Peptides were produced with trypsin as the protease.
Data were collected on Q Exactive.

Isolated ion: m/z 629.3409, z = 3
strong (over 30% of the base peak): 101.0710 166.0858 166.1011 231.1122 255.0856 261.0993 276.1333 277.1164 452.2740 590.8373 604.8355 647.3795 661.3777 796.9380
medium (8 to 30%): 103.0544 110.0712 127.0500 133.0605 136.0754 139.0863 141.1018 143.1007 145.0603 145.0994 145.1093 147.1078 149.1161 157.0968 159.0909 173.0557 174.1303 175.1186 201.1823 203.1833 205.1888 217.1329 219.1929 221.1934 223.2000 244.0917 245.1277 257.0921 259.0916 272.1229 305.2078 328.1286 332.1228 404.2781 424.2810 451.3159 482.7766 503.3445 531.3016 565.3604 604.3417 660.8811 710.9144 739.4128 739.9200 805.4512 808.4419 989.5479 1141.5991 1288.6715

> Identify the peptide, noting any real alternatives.
(+304.21)-FLQDRPFIVGDQF
Confidence in the match: 99%
Not ruled out: none

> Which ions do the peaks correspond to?
166.0858 y1, 452.2740 b1, 565.3604 b2, 808.4419 b4, 482.7766 b5++, 531.3016 b6++, 604.8355 b7++, 661.3777 b8++, 710.9144 b9++, 739.4128 b10++, 796.9380 b11++, 276.1333 y2-H2O, 277.1164 y2-NH3, 424.2810 a1, 272.1229 int(VGD), 101.0710 Q immonium, 305.2078 intact tag, 739.9200 b10++ 13C

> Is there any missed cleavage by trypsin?
It has none.